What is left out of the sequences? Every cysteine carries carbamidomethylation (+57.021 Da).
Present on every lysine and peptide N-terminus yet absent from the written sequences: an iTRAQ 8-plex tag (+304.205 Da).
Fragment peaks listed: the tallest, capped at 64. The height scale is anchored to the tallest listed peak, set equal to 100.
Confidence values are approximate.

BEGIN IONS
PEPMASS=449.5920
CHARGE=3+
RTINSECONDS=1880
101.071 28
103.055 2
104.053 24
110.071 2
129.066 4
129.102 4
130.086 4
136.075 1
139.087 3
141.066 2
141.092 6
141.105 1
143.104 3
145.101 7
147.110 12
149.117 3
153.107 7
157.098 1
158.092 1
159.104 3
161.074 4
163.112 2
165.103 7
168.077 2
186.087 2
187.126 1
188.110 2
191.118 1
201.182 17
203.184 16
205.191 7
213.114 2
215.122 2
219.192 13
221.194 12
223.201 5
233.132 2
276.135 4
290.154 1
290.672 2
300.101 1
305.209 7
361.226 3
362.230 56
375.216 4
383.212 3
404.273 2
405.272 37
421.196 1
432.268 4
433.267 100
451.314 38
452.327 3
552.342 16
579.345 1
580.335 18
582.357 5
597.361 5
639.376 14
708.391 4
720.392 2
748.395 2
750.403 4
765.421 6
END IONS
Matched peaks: y1 +K (451.31); y2 +M (582.36); y3 +G (639.38); b1 +G (362.23); b2 +A (433.27); b3 +F (580.34); b4 +Q (708.39); b5 +G (765.42); y4-NH3 (750.40); b5-NH3 (748.40); a2 (405.27); a3 (552.34); int(QG-CO) (158.09); int(QG) (186.09); imm Q (101.07); imm M (104.05); intact tag (305.21)
Best match: GAFQGMK (confidence 99%)
PTMs: only the fixed ones; Chemical formula: C46[13C]14H99N15[15N]2O15S; Calculated mass: 1345.7638 Da; Precursor error: -7.1 ppm; Matched intensity: 65%; Cleavages seen: 6 of 6; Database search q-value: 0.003; Observed mass: 1345.754 Da; Peptide ends: one end was not made by the enzyme

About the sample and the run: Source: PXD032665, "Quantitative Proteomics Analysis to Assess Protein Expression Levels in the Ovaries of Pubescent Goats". In terms of species, the sample is from Capra hircus. Sample details: strain: Anhui white goat; material: ovary; itraq mix: prepubertal and pubertal ovaries. Protease used: trypsin. For these measurements the instrument was Q Exactive HF.